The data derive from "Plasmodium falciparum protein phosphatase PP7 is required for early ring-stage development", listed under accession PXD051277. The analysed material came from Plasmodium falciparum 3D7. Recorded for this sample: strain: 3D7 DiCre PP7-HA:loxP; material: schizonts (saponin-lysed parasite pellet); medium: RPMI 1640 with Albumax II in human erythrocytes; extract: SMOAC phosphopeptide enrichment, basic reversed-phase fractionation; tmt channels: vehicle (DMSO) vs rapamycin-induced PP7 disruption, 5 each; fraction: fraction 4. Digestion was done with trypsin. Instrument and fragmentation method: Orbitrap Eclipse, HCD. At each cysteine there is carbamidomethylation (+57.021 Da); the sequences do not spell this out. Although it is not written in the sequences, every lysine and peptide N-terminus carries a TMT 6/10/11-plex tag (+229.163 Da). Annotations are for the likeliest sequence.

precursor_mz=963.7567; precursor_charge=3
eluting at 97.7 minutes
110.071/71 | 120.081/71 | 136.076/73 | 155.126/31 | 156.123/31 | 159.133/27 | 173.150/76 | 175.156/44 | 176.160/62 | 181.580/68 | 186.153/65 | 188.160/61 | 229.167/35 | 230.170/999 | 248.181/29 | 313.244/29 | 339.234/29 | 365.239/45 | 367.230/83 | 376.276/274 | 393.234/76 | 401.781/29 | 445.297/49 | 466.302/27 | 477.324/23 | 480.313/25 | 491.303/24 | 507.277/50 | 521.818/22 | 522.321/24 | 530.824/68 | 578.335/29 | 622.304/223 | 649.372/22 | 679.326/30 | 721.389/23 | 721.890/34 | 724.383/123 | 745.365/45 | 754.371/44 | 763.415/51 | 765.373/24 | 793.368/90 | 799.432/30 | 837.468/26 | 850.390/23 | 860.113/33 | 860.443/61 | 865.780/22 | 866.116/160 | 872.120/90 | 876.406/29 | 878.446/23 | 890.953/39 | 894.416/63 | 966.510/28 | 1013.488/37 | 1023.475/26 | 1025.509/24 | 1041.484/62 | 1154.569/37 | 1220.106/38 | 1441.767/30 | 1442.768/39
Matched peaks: 230.17 is intact tag; 376.28 is y1; 622.30 is b3; 793.37 is b5; 393.23 is b1; 136.08 is imm. Y; 120.08 is imm. F; 530.82 is y5-98^2+; 894.42 is b6; 1041.48 is b7; 507.28 is b2; 445.30 is y2-98; 365.24 is a1; 1154.57 is b8; 1013.49 is a7; 679.33 is b4; 876.41 is b6-18; 401.78 is y3-98^2+; 466.30 is y4-98^2+; 1023.48 is b7-18; 765.37 is a5
Likeliest peptide: YNDGNTFLS[Phospho]S[Phospho]QDEEKS[Phospho]K (probable)
Molecular formula: C106[13C]12H187N25[15N]3O49P3
Calculated monoisotopic mass: 2888.2528 Da
Precursor mass error: -1.6 ppm
Cleavages seen: 9 of 16
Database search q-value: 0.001
Source protein: Uncharacterized protein (PF3D7_0212400, O96204)
Protein positions: 1165-1181
Stretches of unproven order: S9-S16